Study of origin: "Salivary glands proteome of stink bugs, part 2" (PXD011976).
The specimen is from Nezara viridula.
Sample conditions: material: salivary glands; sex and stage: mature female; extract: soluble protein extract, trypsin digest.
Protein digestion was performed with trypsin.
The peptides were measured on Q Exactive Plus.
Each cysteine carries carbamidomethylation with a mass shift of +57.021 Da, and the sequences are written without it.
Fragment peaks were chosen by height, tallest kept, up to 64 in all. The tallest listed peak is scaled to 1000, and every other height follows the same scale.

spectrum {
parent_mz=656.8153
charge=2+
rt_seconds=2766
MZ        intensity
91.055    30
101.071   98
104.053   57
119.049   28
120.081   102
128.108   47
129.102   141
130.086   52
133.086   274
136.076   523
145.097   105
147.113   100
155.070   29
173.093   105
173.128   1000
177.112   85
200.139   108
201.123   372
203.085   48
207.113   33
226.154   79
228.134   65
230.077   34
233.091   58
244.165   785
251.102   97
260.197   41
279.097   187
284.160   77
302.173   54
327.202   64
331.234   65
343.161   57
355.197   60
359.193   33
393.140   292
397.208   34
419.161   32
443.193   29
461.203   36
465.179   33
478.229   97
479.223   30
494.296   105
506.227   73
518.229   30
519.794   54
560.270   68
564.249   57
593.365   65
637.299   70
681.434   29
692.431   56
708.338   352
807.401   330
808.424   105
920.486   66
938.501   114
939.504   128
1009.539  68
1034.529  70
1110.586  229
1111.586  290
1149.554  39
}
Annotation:
imm(M) 104.053
imm(F) 120.081
y1-18 129.102
y1-17 130.086
imm(Y) 136.076
y1 147.113
y2-18 226.154
y2 244.165
a2 251.102
b2 279.097
int(NLV) 327.202
int(DNL) 343.161
y3 359.193
b3 393.140
int(AMFD) 465.179
a4 478.229
b4 506.227
y5 637.299
y6 708.338
y7 807.401
y8 920.486
y9 1034.529
y10 1149.554
Peptide call: YDNLVAMFDPK - 99%
Modified residues: none | Chemical formula: C60H89N13O18S | Calculated mass: 1311.6169 Da | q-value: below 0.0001 | Source protein: histidine--tRNA ligase (NEZAVI_LOCUS2281, A0A9P0GXA2) | Location: 356-366 | Protein's organism: Nezara viridula
Another precursor seems to contribute: TVTAMDVVYALK [z=2] - b2 201.123, y2 260.197, b3 302.173, y3 331.234, y4 494.296, y5 593.365, y6 692.431, y8 938.501, y9 1009.539, y10 1110.586